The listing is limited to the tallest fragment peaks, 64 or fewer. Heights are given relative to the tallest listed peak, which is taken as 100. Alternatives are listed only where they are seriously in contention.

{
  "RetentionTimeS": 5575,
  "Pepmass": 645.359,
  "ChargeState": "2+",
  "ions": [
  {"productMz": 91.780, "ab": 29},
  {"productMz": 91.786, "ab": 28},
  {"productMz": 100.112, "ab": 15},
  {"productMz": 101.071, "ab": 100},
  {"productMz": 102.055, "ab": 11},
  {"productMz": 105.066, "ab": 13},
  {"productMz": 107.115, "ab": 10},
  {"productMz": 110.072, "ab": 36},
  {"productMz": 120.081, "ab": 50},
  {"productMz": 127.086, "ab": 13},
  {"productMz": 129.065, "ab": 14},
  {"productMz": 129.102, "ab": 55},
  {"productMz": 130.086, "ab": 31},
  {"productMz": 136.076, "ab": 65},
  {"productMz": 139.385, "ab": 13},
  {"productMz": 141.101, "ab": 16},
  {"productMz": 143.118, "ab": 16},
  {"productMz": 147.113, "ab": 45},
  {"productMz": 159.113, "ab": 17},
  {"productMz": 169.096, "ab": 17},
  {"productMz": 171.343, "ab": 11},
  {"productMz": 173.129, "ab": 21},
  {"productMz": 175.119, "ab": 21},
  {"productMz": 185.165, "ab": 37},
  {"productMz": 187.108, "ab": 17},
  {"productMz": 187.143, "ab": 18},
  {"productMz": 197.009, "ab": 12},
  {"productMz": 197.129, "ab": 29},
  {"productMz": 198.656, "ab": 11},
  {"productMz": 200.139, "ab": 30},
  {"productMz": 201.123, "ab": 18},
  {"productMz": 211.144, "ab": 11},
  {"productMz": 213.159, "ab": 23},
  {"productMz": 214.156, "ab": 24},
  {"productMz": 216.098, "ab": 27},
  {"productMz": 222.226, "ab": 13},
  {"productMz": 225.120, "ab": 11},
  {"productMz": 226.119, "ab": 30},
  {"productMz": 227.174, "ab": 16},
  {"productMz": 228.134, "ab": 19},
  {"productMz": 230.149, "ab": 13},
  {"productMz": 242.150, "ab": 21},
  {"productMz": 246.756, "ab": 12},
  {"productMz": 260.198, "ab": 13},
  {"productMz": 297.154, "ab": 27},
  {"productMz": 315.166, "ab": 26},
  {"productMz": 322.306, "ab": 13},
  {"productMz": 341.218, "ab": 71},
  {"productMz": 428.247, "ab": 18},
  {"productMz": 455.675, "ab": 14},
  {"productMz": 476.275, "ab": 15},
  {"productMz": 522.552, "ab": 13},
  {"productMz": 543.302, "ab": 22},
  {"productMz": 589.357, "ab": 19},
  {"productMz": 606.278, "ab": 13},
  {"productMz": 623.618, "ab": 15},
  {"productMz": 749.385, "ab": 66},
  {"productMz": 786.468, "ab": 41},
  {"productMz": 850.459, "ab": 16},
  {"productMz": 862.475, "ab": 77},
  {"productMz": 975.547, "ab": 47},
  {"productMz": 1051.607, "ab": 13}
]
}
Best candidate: VSQLLC(+57.02)LESIK (confidence 99%)
Mods: carbamidomethylation on C6 | Elemental formula: C56H100N14O18S | Monoisotopic mass: 1288.7061 Da | Matched intensity: 39% | Backbone bonds with an ion: 8 of 10 | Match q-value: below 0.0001 | From protein: ADP-ribosylation factor-like protein 6 (Arl6, O88848) | Position in protein: 143-153 | Taxon: Mus musculus | Precursor neutral mass: 1288.703 Da | Order not fixed by the main ion series: V1-S2, E8-S9
Assigned peaks: 101.071 -> imm. Q, 102.055 -> imm. E, 129.102 -> y1-H2O, 130.086 -> y1-NH3, 147.113 -> y1, 159.113 -> a2, 169.096 -> b2-H2O, 187.108 -> b2, 260.198 -> y2, 297.154 -> b3-H2O, 315.166 -> b3, 428.247 -> b4, 476.275 -> y4, 543.302 -> y9-H2O++, 589.357 -> y5, 749.385 -> y6, 862.475 -> y7, 975.547 -> y8

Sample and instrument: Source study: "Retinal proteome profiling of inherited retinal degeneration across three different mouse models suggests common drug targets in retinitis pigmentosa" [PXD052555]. Sample source (organism): Mus musculus. Sample conditions: material: retina; genotype: wild type; health: healthy; time: postnatal day 38; setting: dark rearing to postnatal day 28, then cyclic light rearing for 9 days; sex: female. Enzyme used for proteolysis: trypsin. Fragment spectra were generated by HCD and measured on Q Exactive.